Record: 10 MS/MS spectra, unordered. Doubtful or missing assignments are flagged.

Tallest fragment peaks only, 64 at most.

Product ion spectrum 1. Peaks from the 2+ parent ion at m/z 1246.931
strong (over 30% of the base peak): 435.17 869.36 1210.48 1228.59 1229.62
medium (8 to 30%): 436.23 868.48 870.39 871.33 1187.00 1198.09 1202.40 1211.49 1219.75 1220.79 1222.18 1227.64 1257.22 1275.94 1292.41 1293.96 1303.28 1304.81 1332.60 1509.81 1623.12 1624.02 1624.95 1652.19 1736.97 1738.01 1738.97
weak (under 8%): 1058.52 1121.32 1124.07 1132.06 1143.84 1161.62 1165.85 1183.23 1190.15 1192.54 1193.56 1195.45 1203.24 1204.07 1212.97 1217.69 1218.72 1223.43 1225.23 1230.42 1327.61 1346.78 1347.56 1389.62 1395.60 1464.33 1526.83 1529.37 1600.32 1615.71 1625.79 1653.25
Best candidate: unknown

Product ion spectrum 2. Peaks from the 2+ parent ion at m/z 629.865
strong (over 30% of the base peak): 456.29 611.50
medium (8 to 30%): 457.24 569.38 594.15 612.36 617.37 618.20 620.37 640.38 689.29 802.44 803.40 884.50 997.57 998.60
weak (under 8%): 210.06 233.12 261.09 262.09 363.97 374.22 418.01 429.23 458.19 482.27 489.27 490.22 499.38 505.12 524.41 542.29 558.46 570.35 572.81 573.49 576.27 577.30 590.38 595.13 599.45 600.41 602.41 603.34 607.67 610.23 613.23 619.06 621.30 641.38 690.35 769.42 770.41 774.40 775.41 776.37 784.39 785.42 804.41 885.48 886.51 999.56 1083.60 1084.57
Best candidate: LFLDEALPALR picked at isotope +1
Reliability: 90%
Peaks accounted for:
  233.12 a2
  261.09 b2
  374.22 b3
  456.29 y4
  457.24 y4 isotope
  489.27 b4
  490.22 b4 isotope
  499.38 y9(2+)
  569.38 y5
  570.35 y5 isotope
  572.81 y10(2+)
  600.41 b5-18
  620.37 p-18(2+)
  640.38 y6
  641.38 y6 isotope
  689.29 b6
  690.35 b6 isotope
  769.42 y7
  770.41 y7 isotope
  774.40 a7
  784.39 b7-18
  802.44 b7
  803.40 b7 isotope
  884.50 y8
  885.48 y8 isotope
  997.57 y9
  998.60 y9 isotope
  1083.60 b10

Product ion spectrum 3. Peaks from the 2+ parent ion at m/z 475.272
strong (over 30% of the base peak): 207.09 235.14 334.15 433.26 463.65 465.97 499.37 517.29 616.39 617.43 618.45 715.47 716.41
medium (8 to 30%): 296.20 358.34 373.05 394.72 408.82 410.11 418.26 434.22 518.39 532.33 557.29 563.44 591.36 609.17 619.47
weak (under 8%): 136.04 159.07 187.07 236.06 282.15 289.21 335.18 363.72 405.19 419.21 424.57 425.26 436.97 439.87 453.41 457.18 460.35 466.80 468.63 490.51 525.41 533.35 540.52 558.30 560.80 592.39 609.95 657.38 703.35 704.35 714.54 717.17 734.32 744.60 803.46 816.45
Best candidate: none found

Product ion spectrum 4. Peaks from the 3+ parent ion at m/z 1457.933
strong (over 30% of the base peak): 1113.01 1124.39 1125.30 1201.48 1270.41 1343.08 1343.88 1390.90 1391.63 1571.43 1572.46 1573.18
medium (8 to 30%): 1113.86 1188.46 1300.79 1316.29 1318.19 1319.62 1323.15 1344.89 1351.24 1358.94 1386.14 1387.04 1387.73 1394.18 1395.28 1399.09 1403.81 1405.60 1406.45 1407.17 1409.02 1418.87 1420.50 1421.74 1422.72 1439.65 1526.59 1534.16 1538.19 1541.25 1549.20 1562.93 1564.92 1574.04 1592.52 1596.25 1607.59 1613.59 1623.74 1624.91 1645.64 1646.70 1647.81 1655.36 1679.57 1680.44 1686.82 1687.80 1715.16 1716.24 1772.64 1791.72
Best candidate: not identified

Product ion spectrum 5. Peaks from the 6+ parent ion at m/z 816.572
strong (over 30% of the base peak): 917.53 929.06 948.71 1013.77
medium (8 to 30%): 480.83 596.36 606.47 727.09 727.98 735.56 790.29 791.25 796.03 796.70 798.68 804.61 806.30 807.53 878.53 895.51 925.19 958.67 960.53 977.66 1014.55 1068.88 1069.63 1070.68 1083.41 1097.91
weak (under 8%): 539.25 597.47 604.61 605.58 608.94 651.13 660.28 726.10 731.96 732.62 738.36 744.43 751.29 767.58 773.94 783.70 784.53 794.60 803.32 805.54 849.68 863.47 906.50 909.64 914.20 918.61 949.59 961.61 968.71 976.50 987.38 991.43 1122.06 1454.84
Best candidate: not identified

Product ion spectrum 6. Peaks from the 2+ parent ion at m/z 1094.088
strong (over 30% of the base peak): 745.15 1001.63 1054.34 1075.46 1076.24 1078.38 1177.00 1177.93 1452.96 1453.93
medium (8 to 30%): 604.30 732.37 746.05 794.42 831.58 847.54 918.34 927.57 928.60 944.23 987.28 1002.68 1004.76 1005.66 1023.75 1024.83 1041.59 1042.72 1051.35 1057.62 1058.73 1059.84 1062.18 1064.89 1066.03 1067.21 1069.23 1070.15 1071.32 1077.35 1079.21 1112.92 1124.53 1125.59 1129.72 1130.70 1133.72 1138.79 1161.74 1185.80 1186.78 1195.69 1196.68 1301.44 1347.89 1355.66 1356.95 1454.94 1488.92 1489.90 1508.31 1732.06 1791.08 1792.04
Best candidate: not identified

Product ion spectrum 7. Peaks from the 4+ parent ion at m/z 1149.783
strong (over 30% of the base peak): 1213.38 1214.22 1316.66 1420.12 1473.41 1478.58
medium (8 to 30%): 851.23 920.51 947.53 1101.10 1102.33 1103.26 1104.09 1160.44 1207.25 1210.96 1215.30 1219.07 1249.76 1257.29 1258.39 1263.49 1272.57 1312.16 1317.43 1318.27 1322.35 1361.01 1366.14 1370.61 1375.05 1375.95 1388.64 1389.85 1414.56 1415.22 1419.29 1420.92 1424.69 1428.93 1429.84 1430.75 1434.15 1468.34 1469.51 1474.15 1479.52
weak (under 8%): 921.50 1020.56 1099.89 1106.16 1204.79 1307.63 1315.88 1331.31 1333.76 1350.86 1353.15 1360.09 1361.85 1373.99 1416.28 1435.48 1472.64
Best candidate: unassigned

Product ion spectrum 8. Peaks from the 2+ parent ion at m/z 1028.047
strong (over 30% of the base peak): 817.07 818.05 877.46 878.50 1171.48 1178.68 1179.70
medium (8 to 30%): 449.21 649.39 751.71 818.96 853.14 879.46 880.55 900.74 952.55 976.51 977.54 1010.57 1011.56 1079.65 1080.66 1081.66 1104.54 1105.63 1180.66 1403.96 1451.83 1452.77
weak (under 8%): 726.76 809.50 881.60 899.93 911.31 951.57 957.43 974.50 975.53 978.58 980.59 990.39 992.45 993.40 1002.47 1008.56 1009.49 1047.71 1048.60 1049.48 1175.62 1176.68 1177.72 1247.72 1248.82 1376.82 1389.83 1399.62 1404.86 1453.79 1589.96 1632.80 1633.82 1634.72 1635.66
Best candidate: HPQPYIQSGAVAAVRAYAR
Reliability: 60%
Peaks accounted for:
  877.46 y8
  951.57 b8
  976.51 y9
  980.59 a9
  990.39 b9-18
  1008.56 b9
  1047.71 y10
  1079.65 b10
  1104.54 y11
  1178.68 b11

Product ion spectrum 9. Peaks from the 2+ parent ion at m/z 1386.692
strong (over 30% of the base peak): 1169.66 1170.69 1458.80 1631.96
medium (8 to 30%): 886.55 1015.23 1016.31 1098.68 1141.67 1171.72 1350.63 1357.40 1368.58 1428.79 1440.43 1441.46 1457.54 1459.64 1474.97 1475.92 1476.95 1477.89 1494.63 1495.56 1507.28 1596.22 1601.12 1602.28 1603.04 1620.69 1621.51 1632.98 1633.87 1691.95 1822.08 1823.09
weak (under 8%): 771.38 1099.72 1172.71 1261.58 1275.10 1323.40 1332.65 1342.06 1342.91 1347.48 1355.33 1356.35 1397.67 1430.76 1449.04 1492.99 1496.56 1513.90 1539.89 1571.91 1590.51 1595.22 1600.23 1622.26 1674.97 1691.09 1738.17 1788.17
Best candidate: LQEVAAQC[Carbamidomethyl]QLPC[Carbamidomethyl]LYLVDSGGANLPR
Reliability: 45%
Peaks accounted for:
  771.38 y8
  886.55 y9
  1098.68 y11
  1099.72 y11 isotope
  1141.67 b10
  1261.58 y12
  1494.63 b13-17
  1495.56 b13-17 isotope
  1631.96 y15
  1632.98 y15 isotope
  1674.97 b14
  1788.17 b15

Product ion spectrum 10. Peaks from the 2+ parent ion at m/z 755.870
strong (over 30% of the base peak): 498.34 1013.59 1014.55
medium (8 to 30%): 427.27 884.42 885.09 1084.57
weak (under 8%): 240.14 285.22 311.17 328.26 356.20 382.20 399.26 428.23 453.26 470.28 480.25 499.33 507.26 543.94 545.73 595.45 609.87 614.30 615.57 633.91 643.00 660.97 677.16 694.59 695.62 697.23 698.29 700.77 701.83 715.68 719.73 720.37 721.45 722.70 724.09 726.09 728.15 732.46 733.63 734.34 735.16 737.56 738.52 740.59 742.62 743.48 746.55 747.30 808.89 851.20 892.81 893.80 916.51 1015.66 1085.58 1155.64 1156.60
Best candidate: AAAAAAAPPSPEEMAR
Reliability: 90%
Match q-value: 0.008
Peaks accounted for:
  356.20 b5
  399.26 a6
  427.27 b6
  428.23 b6 isotope
  470.28 a7
  480.25 b7-18
  498.34 b7
  499.33 b7 isotope
  507.26 y9(2+)
  916.51 y8
  1013.59 y9
  1014.55 y9 isotope
  1084.57 y10
  1085.58 y10 isotope
  1155.64 y11
  1156.60 y11 isotope

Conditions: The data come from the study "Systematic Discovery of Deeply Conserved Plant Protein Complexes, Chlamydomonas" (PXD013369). organism=Chlamydomonas reinhardtii. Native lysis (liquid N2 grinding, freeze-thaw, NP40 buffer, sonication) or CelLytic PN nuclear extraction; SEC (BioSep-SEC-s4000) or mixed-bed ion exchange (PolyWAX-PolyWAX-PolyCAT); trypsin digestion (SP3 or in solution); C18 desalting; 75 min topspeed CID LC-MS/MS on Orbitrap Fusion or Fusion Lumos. The enzyme used for digestion was trypsin. The fragment scans are low resolution (about ±0.5 m/z).